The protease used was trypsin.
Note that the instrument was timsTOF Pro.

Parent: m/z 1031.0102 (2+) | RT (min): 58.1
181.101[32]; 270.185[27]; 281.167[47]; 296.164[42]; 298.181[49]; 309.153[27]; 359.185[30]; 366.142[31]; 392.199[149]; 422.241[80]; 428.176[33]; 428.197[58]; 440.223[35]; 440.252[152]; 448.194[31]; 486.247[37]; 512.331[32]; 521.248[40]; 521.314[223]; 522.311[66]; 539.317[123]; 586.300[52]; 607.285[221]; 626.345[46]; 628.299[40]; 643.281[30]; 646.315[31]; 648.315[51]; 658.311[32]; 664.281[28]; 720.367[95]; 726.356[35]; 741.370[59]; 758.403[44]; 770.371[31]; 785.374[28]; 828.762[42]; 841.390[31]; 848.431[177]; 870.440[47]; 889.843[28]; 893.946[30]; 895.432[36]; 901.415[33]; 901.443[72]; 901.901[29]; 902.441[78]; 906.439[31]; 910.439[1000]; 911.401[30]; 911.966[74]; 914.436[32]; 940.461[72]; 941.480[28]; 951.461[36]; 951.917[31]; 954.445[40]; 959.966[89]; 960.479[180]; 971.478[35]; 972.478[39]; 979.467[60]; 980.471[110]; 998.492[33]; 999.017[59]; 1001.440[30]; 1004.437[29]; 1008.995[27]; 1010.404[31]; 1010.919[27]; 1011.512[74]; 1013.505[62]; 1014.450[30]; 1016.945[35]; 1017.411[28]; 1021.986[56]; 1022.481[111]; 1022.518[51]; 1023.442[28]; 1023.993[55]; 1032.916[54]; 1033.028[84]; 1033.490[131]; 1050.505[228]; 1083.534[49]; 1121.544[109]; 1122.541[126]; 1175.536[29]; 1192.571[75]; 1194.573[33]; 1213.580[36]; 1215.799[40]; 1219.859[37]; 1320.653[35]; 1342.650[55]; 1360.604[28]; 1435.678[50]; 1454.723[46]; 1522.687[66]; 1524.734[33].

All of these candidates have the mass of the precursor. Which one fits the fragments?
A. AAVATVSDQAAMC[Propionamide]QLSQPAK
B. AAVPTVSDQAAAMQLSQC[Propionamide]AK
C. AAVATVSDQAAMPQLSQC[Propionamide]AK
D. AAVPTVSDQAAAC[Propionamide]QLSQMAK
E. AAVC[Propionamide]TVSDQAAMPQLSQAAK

B: AAVPTVSDQAAAMQLSQC[Propionamide]AK.

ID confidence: very high, 99%
Annotation: 392.199 y3, 422.241 b5-H2O, 440.252 b5, 521.314 b6-H2O, 539.317 b6, 607.285 y5, 626.345 b7, 720.367 y6, 741.370 b8, 848.431 y7, 901.443 y17-H2O++, 910.439 y17++, 940.461 b10, 951.461 y18-NH3++, 959.966 y18++, 979.467 y8, 1011.512 b11, 1021.986 parent-H2O++, 1022.481 parent-NH3++, 1033.490 y9-NH3, 1050.505 y9, 1121.544 y10, 1122.541 y10 M+1, 1175.536 y11-NH3, 1192.571 y11, 1213.580 b13, 1320.653 y12, 1435.678 y13, 1454.723 b15, 1522.687 y14, 1524.734 b16-NH3